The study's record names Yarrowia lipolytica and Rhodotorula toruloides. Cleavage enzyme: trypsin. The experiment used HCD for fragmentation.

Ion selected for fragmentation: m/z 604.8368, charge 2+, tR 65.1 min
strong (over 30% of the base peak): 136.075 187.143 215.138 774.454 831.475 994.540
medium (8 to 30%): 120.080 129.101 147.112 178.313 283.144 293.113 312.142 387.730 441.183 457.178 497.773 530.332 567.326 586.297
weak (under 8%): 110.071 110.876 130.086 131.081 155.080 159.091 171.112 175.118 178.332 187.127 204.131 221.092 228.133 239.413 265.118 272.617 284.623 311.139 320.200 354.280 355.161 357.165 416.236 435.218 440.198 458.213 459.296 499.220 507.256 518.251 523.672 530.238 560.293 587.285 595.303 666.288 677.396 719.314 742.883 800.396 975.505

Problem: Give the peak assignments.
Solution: 147.112 y1+; 459.296 y4+; 530.332 y5+; 677.396 y6+; 774.454 y7+; 387.730 y7++; 831.475 y8+; 416.236 y8++; 994.540 y9+; 497.773 y9++; 215.138 b2+; 435.218 b4+; 129.101 y1-H2O+; 130.086 y1-NH3+; 187.143 a2+; 155.080 internal GP; 221.092 internal YG; 120.080 imm(F); 136.075 imm(Y)

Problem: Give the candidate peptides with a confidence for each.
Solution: TLYGPFAQAIK (firm, 99%)

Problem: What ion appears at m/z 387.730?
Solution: m/z 387.730 is labelled y7++, which refers to the last 7 residues (PFAQAIK), charge 2+.

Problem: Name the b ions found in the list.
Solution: b2 and b4.

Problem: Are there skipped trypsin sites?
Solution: There are none.

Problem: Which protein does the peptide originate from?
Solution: Cytoplasmic dynein light intermediate chain 1 (Rt10032_c19g6194, A0A511KP77, Rhodotorula toruloides), residues 312 to 322; it is shared, with other genes numbering 2.